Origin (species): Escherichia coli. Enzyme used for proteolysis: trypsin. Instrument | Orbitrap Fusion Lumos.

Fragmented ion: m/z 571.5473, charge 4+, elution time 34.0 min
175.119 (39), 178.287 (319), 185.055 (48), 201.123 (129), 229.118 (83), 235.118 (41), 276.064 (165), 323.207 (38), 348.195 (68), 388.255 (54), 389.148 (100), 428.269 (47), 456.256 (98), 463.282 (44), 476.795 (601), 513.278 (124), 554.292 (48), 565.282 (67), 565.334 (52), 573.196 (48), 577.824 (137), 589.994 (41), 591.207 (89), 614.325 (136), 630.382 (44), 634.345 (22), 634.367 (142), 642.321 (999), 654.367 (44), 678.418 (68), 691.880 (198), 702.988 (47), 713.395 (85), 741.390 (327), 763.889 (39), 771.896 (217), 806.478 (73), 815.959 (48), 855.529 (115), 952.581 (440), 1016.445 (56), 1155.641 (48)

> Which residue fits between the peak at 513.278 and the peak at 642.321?
The gap equals 129.043 and corresponds to glutamate (E), which has a residue mass of 129.043.

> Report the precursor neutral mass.
The value is 2282.160 Da, the product of (m/z − 1.00728) and 4.

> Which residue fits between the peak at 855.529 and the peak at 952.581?
It works out to 97.052, which fits proline (P) (residue mass 97.053).

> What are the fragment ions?
int(LS) = 201.123, int(ID) = 229.118, int(C(cam)D) = 276.064, int(PPK) = 323.207, y3 = 388.255, int(EVC(cam)) = 389.148, y7^2 = 428.269, b4 = 456.256, y8^2 = 476.795, b5 = 513.278, int(PPKLE) = 565.334, y10^2 = 577.824, a6 = 614.325, y5 = 630.382, y11^2 = 634.367, b6 = 642.321, int(PPKLEL) = 678.418, y12^2 = 691.880, a7 = 713.395, b7 = 741.390, y13^2 = 771.896, y7 = 855.529, y8 = 952.581, b9 = 1016.445

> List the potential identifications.
- ARIDGEVC(cam)DLSDPPKLELQK: 0.99

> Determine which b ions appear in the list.
b4, b5, b6, b7 and b9.

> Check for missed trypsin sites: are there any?
It contains 2, located after R2 and K15.